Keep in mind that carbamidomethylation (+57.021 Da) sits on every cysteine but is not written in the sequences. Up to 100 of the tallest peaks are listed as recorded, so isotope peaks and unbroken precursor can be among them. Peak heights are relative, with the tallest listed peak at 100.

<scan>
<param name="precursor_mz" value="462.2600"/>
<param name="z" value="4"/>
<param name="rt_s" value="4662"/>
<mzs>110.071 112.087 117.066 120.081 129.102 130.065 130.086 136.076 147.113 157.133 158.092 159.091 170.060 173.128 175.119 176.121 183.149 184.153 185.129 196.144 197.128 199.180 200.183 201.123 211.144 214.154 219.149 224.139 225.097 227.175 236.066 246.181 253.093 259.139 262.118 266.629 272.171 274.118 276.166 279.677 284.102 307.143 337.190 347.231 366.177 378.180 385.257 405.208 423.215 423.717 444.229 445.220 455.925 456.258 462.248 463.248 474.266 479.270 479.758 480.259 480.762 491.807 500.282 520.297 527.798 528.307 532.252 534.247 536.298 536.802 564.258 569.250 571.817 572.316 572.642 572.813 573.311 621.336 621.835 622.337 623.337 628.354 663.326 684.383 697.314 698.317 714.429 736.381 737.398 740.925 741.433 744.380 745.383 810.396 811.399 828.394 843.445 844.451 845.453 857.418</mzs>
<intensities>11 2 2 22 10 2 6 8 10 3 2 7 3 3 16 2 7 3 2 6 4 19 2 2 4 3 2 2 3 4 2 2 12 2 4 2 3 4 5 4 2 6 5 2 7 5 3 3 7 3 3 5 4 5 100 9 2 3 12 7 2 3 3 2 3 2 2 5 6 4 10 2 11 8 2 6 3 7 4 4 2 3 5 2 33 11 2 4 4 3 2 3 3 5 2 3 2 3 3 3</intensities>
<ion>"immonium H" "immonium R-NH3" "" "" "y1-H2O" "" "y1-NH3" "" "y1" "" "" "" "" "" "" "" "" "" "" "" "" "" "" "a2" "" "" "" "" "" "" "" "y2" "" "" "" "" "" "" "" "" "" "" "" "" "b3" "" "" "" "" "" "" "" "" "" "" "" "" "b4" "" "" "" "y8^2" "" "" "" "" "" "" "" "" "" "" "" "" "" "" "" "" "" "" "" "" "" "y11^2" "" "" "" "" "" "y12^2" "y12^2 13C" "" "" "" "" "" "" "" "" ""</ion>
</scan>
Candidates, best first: {"IDHLQEQLRPLEQVK": 0.90}
Mods: none
Molecular formula: C81H136N24O25
Precursor mass error: +0.0 ppm
Share of listed intensity explained: 11%
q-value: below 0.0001
Source protein: Calcium uniporter regulatory subunit MCUb, mitochondrial (Mcub, Q810S1)
Protein positions: 201-215
Species: Mus musculus
Neutral mass: 1845.011 Da

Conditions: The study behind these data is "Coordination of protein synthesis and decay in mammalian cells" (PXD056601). The sample was prepared from Mus musculus. The protease here was trypsin. Mass spectrometer: Orbitrap Exploris 480. Fragmentation method: HCD.